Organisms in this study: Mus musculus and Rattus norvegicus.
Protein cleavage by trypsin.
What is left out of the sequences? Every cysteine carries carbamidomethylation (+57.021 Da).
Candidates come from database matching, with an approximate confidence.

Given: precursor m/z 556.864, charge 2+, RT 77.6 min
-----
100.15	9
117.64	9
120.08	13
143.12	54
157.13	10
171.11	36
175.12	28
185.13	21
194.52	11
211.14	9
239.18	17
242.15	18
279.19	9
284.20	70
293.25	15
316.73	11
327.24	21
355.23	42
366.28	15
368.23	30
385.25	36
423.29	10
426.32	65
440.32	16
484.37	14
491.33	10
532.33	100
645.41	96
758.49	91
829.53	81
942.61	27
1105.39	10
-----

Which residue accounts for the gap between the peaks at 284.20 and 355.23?
The spacing comes out at 71.03. That corresponds to alanine (A), residue mass 71.04.

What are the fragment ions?
120.08 imm(F)
143.12 a2
157.13 internal LA-CO
171.11 b2
175.12 y1
185.13 internal LA
211.14 internal PL
284.20 b3
327.24 a4
355.23 b4
368.23 y3-NH3
385.25 y3
532.33 y4
645.41 y5
758.49 y6
829.53 y7
942.61 y8

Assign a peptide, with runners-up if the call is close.
GLLALLFPLR
Estimated confidence: 0.99
Also possible: none

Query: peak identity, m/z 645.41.
m/z 645.41 is labelled y5, which refers to the last 5 residues (LFPLR), charge 1+.

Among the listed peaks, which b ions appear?
b2, b3 and b4.